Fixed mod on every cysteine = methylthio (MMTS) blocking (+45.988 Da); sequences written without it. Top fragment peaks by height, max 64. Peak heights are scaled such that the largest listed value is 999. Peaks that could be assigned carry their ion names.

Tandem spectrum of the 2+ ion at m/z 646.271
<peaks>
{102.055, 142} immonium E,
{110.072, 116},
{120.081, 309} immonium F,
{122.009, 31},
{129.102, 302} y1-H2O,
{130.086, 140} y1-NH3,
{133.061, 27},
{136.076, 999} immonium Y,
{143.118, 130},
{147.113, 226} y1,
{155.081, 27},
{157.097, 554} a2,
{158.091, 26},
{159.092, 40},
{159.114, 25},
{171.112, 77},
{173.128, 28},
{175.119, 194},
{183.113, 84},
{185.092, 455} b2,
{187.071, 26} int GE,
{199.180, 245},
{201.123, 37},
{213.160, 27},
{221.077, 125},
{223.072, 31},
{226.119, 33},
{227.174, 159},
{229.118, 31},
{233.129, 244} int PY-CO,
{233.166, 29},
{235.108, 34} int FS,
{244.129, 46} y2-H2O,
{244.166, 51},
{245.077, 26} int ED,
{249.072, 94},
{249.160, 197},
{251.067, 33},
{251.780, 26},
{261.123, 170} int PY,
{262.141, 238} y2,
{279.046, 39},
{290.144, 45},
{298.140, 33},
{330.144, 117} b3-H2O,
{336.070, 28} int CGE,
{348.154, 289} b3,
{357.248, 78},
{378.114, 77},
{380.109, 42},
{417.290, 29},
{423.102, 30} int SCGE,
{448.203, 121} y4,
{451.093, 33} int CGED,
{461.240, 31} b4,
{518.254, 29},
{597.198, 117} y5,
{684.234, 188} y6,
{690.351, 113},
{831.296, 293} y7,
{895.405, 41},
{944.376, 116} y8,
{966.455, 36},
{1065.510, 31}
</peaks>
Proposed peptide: SPYLFSCGEDK [99%]
Modifications: only the fixed ones; Intensity explained: 68%; Source protein: Pleiotropic regulator 1 (PLRG1, O43660); Species: Homo sapiens; Observed mass: 1290.527 Da

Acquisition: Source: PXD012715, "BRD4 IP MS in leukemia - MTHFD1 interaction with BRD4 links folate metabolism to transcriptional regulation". Species sampled: Homo sapiens. The protease used was trypsin. Mass spectrometer Q Exactive, fragmentation HCD.